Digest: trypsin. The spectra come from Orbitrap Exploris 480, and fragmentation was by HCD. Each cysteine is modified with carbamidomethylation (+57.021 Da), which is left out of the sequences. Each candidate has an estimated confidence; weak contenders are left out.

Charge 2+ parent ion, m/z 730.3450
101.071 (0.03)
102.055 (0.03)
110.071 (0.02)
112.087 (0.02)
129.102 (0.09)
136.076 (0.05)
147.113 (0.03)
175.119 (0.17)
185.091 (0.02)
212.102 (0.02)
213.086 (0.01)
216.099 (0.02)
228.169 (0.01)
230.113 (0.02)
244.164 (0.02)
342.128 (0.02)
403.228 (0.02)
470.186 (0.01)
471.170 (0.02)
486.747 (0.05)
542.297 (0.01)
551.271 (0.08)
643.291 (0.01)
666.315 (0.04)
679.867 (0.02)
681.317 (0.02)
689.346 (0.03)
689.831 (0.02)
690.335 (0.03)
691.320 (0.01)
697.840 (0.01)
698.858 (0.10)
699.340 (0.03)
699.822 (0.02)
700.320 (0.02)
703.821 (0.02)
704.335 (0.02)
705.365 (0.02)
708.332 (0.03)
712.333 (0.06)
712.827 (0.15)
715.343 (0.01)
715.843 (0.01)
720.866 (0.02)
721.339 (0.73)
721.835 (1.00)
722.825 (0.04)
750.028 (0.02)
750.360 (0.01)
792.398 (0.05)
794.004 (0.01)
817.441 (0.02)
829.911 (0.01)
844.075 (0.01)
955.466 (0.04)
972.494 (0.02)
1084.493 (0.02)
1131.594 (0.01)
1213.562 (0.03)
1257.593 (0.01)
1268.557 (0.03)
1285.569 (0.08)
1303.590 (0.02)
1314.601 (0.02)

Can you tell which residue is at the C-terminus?
R, that is, arginine.

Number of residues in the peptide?
It contains 11 residues.

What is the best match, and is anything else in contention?
QTEEYSYRVER
Confidence: 0.99
Could also be: nothing close

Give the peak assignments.
y_1 at 175.12, y_3 at 403.23, y_7 at 972.49, y_7(2+) at 486.75, y_8(2+) at 551.27, y_10(2+) at 666.32, b_2 at 230.11, b_10 at 1285.57, b_10(2+) at 643.29, y_5-17 at 705.37, y_6-17 at 792.40, y_7-17 at 955.47, y_10-17 at 1314.60, b_2-18 at 212.10, b_2-17 at 213.09, b_3-17 at 342.13, b_4-18 at 470.19, b_4-17 at 471.17, a_1 at 101.07, prec-18(2+) at 721.34, prec-17(2+) at 721.84, imm E at 102.06, imm R-17 at 112.09, imm Y at 136.08